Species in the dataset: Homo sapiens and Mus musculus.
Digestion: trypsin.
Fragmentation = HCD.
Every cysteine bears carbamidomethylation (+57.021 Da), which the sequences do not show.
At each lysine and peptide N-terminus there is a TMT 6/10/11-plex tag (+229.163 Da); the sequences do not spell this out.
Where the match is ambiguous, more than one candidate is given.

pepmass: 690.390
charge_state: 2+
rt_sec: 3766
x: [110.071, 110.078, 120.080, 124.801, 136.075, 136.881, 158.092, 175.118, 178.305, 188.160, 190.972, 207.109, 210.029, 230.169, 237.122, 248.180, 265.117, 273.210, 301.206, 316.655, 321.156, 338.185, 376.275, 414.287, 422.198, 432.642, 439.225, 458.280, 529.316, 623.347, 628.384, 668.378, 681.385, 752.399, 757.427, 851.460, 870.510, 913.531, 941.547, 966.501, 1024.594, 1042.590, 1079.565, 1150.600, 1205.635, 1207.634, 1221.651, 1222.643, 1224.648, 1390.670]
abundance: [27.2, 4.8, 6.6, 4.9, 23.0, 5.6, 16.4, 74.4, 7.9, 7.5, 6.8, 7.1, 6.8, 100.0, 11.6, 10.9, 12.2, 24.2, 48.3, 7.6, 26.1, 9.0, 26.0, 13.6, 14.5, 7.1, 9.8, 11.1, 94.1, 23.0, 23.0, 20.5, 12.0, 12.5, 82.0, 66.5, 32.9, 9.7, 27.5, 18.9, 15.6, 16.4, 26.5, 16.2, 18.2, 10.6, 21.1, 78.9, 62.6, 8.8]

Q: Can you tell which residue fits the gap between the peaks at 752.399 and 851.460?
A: Spacing 99.061 -> valine (V), residue mass 99.068.

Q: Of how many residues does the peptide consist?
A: Number of residues: 10.

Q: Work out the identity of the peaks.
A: imm(Y) at 136.075 | y1-NH3 at 158.092 | y1 at 175.118 | whole tag at 230.169 | internal TY-CO at 237.122 | internal TY at 265.117 | a1 at 273.210 | b1 at 301.206 | y2-NH3 at 321.156 | y2 at 338.185 | b2 at 414.287 | y3-NH3 at 422.198 | y3 at 439.225 | b3 at 529.316 | y5 at 623.347 | b4 at 628.384 | precursor-H2O++ at 681.385 | y6 at 752.399 | b5 at 757.427 | y7 at 851.460 | b6 at 870.510 | b7 at 941.547 | b8-H2O at 1024.594 | b8 at 1042.590 | y9 at 1079.565

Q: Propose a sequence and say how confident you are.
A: ALDVEIATYR, 0.99

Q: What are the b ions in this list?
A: b1, b2, b3, b4, b5, b6, b7 and b8.

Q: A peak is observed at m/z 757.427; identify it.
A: At m/z 757.427: b5, corresponding to the first 5 residues (ALDVE), charge 1+.

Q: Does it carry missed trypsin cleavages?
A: None.

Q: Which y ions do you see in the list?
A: y1, y2, y3, y5, y6, y7 and y9.